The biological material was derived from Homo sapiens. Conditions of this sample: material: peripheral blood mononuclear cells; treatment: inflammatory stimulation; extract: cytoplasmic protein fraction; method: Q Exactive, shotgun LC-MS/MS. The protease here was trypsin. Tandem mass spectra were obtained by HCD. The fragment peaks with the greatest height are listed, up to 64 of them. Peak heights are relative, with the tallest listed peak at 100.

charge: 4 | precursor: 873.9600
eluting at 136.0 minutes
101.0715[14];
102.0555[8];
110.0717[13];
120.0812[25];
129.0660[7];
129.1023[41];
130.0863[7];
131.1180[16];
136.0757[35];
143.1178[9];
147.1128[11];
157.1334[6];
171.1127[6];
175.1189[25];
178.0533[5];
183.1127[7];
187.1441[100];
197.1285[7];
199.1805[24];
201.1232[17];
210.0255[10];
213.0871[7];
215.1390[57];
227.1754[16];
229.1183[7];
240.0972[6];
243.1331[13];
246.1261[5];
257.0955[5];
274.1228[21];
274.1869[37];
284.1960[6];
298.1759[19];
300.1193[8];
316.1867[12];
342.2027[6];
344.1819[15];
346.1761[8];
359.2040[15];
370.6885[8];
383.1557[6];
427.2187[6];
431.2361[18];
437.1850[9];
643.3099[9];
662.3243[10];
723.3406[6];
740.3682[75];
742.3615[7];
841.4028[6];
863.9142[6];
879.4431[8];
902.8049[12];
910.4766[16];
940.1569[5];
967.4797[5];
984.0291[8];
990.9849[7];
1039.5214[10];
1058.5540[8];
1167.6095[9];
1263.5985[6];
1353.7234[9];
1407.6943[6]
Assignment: TITLEVEPSDTIENVKAKIQDKEGIPPDQQR at M+1 (confidence 80%); else TITLEVEPSDTIEN[+0.9840]VKAKIQDKEGIPPDQQR (confidence 5%); else something else (confidence 15%)
Neutral mass: 3491.811 Da (M+1 peak)
Peak annotations (first sequence):
101.0715[14] <Q immonium>;
102.0555[8] <E immonium>;
110.0717[13] <?>;
120.0812[25] <?>;
129.0660[7] <?>;
129.1023[41] <?>;
130.0863[7] <?>;
131.1180[16] <?>;
136.0757[35] <?>;
143.1178[9] <int(GI-CO)>;
147.1128[11] <?>;
157.1334[6] <?>;
171.1127[6] <int(GI)>;
175.1189[25] <y1+>;
178.0533[5] <?>;
183.1127[7] <?>;
187.1441[100] <a2+>;
197.1285[7] <b2-H2O+>;
199.1805[24] <?>;
201.1232[17] <int(EV-CO)>;
210.0255[10] <?>;
213.0871[7] <int(PD)>;
215.1390[57] <b2+>;
227.1754[16] <?>;
229.1183[7] <int(EV)>;
240.0972[6] <?>;
243.1331[13] <int(LE)>;
246.1261[5] <?>;
257.0955[5] <?>;
274.1228[21] <?>;
274.1869[37] <?>;
284.1960[6] <?>;
298.1759[19] <b3-H2O+>;
300.1193[8] <int(PSD)>;
316.1867[12] <b3+>;
342.2027[6] <int(LEV)>;
344.1819[15] <int(TLE)>;
346.1761[8] <?>;
359.2040[15] <?>;
370.6885[8] <y6++>;
383.1557[6] <?>;
427.2187[6] <?>;
431.2361[18] <y3+>;
437.1850[9] <?>;
643.3099[9] <y5+>;
662.3243[10] <?>;
723.3406[6] <y6-NH3+>;
740.3682[75] <y6+>;
742.3615[7] <?>;
841.4028[6] <?>;
863.9142[6] <?>;
879.4431[8] <?>;
902.8049[12] <y24+++>;
910.4766[16] <y8+>;
940.1569[5] <?>;
967.4797[5] <?>;
984.0291[8] <?>;
990.9849[7] <?>;
1039.5214[10] <y9+>;
1058.5540[8] <?>;
1167.6095[9] <y10+>;
1263.5985[6] <?>;
1353.7234[9] <?>;
1407.6943[6] <?>